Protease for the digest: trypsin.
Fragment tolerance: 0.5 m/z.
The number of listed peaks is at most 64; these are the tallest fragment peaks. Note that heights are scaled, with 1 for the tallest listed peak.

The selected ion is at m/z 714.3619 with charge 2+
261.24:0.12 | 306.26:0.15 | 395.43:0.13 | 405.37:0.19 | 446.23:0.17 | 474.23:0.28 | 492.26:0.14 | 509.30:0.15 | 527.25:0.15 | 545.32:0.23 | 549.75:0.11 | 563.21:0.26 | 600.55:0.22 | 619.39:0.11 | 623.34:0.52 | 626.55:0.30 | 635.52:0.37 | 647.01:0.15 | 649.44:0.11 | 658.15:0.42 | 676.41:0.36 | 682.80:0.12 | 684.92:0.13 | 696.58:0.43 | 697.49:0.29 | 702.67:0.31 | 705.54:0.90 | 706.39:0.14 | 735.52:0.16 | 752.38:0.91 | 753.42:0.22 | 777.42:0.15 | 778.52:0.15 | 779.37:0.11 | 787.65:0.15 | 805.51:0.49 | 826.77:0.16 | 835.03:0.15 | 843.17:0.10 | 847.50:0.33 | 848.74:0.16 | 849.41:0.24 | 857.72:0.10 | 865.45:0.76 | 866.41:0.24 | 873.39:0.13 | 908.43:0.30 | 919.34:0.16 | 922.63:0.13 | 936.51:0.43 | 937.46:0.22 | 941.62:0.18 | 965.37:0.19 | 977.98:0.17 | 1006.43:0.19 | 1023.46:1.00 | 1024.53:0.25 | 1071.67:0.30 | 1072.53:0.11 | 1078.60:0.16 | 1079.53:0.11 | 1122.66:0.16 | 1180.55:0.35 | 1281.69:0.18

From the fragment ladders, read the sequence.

Charge 2+ and m/z 714.3619 put the neutral mass of the precursor at 1426.709 Da.

y ladder from the C-terminus, baseline water + proton = 19.018:
y? 509.30: +490.28 = an unassigned stretch
y? 623.34: +114.04 = N
y? 752.38: +129.04 = E
y? 865.45: +113.07 = L/I
y? 936.51: +71.06 = A
y? 1023.46: +86.95 = S
y? 1122.66: +99.20 = V
Subtract the last y ion from the whole peptide (MH+): 305.06 = an unassigned stretch

The b ladder begins at 1.007 (a proton) and is read from the N-terminus:
b? 306.26: +305.25 = an unassigned stretch
b? 405.37: +99.11 = V
b? 492.26: +86.89 = S
b? 563.21: +70.95 = A
b? 676.41: +113.20 = L/I
b? 805.51: +129.10 = E
b? 1180.55: +375.04 = an unassigned stretch
b? 1281.69: +101.14 = T
Gap from the last b ion to MH+ - H2O: 128.02 = K/Q

Joining the ladders at b 1180.55 and y 509.30: 261.13 = tentatively F + N, or M(+15.99) + N, order unknown

Combined: [gap 305.25]VSALEN[gap 261.13]T(K/Q). These steps give only the mass of each gap. Each L may be isoleucine.

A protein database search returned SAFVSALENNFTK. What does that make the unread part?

SAF accounts for the 305.25 gap (calc. 305.138).
NF accounts for the 261.13 gap (calc. 261.111).
The peptide's calculated mass is 1426.709 Da.

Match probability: 99%
Interpreted peaks:
306.26	b3
405.37	b4
474.23	b5-18
492.26	b5
509.30	y4
545.32	b6-18
563.21	b6
623.34	y5
635.52	y11^2
676.41	b7
705.54	prec-18^2
752.38	y6
753.42	y6 iso1
777.42	a8
805.51	b8
865.45	y7
866.41	y7 iso1
936.51	y8
937.46	y8 iso1
1023.46	y9
1024.53	y9 iso1
1122.66	y10
1180.55	b11
1281.69	b12